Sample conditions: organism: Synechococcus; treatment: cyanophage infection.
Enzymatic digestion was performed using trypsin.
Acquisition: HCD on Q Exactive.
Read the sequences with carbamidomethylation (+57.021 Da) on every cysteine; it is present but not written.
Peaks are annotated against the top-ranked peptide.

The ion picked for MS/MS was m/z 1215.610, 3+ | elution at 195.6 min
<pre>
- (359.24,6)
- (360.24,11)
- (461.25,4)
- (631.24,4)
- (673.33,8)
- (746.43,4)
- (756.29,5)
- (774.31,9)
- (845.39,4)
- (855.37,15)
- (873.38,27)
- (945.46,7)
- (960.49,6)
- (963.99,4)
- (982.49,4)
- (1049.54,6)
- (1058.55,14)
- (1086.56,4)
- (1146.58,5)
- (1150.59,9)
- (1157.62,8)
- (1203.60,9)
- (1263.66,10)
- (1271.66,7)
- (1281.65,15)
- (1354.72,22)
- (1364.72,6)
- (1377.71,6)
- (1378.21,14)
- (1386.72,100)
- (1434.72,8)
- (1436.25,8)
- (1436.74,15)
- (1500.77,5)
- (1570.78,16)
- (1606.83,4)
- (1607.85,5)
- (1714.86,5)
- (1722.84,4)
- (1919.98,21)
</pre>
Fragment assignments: y3 +GKR (360.24) | y10 (1049.54) | y11 +T (1150.59) | y12 +L (1263.66) | y13 +T (1364.72) | y15 +EL (1606.83) | y18++ +NNE (982.49) | y21++ +SQI (1146.58) | y22++ +N (1203.60) | y24++ +GV (1281.65) | y26++ +PI (1386.72) | y27++ +V (1436.25) | b7 (774.31) | b8 +V (873.38) | y26-CH4SO++ (1354.72) | y26-H2O++ (1377.71) | y26-NH3++ (1378.21) | b7-H2O (756.29) | b8-H2O (855.37) | y27++ isotope (1436.74)
Likeliest peptide: ELEGGCQVPIGVNSQINNEELTLTGM[Oxidation]VASLDGKR [90%]
Mods: oxidation on M26
Chemical formula: C151H254N44O56S2
Matched intensity: 68%
Bond coverage: 12 of 33
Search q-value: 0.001
Measured neutral mass: 3643.808 Da